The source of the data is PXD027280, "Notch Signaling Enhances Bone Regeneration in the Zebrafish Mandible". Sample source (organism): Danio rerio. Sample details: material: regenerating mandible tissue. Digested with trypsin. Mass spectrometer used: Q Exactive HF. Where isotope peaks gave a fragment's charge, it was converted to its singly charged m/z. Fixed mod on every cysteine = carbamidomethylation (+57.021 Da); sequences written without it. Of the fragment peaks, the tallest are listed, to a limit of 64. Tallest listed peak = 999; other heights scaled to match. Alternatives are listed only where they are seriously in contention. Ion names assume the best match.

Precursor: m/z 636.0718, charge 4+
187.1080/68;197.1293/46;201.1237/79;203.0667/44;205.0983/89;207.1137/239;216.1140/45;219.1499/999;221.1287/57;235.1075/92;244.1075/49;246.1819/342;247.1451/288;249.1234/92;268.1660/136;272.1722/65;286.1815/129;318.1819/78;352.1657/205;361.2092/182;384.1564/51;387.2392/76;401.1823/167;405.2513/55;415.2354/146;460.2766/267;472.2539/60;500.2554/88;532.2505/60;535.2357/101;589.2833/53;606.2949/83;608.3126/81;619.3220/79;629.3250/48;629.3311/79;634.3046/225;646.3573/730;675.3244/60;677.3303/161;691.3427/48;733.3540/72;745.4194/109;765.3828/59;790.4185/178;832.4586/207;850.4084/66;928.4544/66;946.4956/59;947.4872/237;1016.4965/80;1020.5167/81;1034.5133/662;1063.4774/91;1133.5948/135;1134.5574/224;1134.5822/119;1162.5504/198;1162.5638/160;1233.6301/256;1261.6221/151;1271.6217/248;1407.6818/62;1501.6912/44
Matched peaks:
246.18: y2+
361.21: y3+
460.28: y4+
646.36: y5+
745.42: y6+
832.46: y7+
947.49: y8+
1034.51: y9+
1133.59: y10+
247.15: b2+
318.18: b3+
629.33: y5-NH3+
608.31: y11-NH3++
1162.56: b10-H2O+
219.15: a2+
187.11: int. VS
203.07: int. SD
207.11: int. AY-CO
235.11: int. AY
401.18: int. WVD
472.25: int. SVWV
500.26: int. VWVD
Proposed peptide: FVAYYHVGKDEVVSDSVWVDVK
Confidence in the match: 0.99
Molecular formula: C119H173N27O35
Calculated mass: 2540.2587 Da
Precursor error: -0.3 ppm
Share of listed intensity explained: 55%
Bond coverage: 11 of 21
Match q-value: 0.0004
Residues the ladder does not order: F1-V2, Y4-V12, V21-K22